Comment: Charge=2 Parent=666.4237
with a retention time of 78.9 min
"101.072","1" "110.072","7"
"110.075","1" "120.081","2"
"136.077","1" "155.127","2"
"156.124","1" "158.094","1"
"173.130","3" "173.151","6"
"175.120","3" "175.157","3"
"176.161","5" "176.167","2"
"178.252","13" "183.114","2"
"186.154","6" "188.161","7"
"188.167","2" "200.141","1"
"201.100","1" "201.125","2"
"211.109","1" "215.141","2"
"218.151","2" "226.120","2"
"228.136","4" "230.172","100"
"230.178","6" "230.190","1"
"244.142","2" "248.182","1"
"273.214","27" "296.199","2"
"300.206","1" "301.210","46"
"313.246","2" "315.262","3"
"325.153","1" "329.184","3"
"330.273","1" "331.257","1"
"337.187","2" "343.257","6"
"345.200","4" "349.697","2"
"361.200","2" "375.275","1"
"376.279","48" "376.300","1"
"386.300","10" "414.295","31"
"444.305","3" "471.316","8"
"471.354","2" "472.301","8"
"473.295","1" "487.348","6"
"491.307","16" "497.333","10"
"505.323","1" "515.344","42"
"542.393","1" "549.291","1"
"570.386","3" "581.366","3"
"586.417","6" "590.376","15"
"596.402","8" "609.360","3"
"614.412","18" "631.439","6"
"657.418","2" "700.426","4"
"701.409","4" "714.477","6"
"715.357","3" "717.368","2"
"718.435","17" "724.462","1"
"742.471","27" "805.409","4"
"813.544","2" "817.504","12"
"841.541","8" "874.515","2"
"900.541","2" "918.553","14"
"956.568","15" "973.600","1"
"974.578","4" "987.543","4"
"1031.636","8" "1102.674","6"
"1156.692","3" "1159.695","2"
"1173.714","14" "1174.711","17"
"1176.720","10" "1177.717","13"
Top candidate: [TMT6plex]-ALTVQVDK[TMT6plex]
Match confidence: firm, 99%
Monoisotopic mass: 1330.8226 Da
Precursor mass error: +7.7 ppm
Protein match: Large ribosomal subunit protein uL15 (rplO, B8G1Y5)
Ions assigned: 376.279: y1 +K[TMT6plex]; 491.307: y2 +D; 590.376: y3 +V; 718.435: y4 +Q; 817.504: y5 +V; 918.553: y6 +T; 1031.636: y7 +L; 301.210: b1 +[TMT6plex]-A; 414.295: b2 +L; 515.344: b3 +T; 614.412: b4 +V; 742.471: b5 +Q; 841.541: b6 +V; 956.568: b7 +D; 473.295: y2-H2O; 700.426: y4-H2O; 701.409: y4-NH3; 900.541: y6-H2O; 497.333: b3-H2O; 596.402: b4-H2O; 724.462: b5-H2O; 273.214: a1; 386.300: a2; 487.348: a3; 586.417: a4; 714.477: a5; 813.544: a6; 657.418: prec-H2O(2+); 173.130: int TV-CO; 183.114: int TV-H2O; 200.141: int VQ-CO; 201.125: int TV; 215.141: int LT; 228.136: int VQ; 329.184: int TVQ; 101.072: imm(Q); 230.172: tag ion

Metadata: The sample under study is from Desulfitobacterium hafniense DCB-2. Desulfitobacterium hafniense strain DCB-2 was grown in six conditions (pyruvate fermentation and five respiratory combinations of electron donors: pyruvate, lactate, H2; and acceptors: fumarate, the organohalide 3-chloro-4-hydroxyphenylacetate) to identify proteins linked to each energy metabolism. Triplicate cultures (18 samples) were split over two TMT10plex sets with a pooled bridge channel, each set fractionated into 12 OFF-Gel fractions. Conditions of this sample: strain: DCB-2; material: cells; extract: OFF-Gel peptide fraction; fraction: 02. Digestion protease: trypsin. Instrument = Orbitrap Fusion Lumos; fragmentation = HCD.